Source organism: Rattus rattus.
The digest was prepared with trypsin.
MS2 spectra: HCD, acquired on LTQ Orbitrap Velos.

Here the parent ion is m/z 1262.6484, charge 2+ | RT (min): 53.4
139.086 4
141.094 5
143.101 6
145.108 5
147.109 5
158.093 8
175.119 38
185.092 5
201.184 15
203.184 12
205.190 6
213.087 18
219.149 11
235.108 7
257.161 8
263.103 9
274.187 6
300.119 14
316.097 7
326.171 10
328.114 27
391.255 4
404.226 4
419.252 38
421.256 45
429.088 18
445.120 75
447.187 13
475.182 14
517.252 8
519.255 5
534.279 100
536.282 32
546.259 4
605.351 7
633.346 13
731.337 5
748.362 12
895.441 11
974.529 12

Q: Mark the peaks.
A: y1-NH3 158.093, y1 175.119, SP internal 185.092, PD internal 213.087, FD-CO internal 235.108, y2-NH3 257.161, FD internal 263.103, y2 274.187, SPD internal 300.119, PDL internal 326.171, PDD internal 328.114, y3-NH3 404.226, b1 419.252, y3 421.256, PDDF internal 475.182, b2-NH3 517.252, y4-NH3 519.255, b2 534.279, y4 536.282, a3 605.351, b3 633.346, y6-NH3 731.337, y6 748.362, b5 895.441, y8 974.529

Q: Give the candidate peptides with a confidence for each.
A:
* (+304.21)-NDVFDSLGVSPDLLPDDFVR (prob. 0.99)

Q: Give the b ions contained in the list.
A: b1, b2, b3 and b5.

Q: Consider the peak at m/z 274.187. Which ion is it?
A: It is y2 at m/z 274.187: the last 2 residues (VR), charge 1+.